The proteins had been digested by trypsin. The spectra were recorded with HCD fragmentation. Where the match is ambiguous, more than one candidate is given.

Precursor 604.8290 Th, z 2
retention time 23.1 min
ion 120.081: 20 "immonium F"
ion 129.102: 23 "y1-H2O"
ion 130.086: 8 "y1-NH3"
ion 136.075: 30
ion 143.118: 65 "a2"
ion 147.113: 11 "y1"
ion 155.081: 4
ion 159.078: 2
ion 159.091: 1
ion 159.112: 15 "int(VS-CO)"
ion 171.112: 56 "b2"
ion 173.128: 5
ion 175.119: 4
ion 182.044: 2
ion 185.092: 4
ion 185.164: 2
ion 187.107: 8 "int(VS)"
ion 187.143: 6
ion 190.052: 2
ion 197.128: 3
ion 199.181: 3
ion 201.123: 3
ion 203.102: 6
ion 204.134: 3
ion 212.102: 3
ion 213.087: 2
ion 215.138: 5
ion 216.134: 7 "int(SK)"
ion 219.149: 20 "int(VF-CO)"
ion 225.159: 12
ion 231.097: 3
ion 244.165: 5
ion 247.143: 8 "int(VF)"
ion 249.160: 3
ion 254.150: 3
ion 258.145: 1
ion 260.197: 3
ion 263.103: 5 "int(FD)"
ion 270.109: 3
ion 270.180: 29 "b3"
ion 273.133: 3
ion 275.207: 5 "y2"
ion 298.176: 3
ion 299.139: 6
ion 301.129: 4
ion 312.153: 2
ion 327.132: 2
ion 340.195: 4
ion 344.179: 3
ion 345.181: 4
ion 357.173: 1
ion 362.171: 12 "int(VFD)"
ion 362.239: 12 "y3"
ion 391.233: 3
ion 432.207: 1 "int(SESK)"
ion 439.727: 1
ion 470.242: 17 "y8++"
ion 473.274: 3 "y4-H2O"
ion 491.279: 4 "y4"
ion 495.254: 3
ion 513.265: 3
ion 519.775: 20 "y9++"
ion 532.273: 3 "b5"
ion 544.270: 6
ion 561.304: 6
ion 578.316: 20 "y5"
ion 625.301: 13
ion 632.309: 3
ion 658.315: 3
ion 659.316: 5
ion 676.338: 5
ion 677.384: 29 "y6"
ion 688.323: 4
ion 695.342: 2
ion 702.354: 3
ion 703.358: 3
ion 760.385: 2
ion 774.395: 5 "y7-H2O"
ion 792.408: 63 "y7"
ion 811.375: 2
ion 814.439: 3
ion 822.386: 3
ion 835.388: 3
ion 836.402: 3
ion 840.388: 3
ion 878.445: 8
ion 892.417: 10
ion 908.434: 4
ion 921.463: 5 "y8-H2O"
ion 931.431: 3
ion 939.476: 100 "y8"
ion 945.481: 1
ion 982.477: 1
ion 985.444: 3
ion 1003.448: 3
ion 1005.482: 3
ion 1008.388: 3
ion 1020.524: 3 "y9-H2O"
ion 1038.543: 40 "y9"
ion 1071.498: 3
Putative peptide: GIVFDVSESKK
Assignment confidence: 0.99
PTMs: none; Elemental formula: C54H89N13O18; Precursor mass error: -1.2 ppm; Intensity explained: 69%; Cleavages seen: 9 of 10; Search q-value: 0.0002; Observed mass: 1207.643 Da